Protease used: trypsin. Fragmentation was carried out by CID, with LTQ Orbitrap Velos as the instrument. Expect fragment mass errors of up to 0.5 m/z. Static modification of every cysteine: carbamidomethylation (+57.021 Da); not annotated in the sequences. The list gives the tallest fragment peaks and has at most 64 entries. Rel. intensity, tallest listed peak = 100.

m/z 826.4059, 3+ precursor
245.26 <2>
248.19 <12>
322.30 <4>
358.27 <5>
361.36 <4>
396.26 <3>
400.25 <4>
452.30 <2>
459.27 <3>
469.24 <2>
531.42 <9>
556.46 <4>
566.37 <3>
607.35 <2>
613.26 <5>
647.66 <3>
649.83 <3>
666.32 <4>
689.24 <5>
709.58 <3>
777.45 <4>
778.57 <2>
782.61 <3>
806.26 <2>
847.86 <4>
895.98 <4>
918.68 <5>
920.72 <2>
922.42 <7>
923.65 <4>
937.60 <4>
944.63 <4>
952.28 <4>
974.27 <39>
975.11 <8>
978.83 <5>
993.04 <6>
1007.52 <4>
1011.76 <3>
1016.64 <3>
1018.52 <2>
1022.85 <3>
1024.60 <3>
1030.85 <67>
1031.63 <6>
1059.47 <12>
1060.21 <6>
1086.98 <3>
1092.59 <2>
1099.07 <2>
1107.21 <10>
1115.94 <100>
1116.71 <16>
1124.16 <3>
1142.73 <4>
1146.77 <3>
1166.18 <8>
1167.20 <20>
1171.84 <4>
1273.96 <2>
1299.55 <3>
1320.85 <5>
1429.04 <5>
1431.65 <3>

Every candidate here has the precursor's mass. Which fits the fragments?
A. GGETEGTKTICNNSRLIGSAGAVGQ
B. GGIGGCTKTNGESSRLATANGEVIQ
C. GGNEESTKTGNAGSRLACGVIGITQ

Answer: C
Tally of matched b and y ions: 6 for A, 5 for B and 18 for C.

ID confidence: 0.99
Matched peaks: y2 248.19; b4 358.27; y3 361.36; a5 459.27; b5-H2O 469.24; y5 531.42; b18^2+ 895.98; y9 918.68; b20^2+ 974.27; b21^2+ 1030.85; b22^2+ 1059.47; b23^2+ 1115.94; b24^2+ 1166.18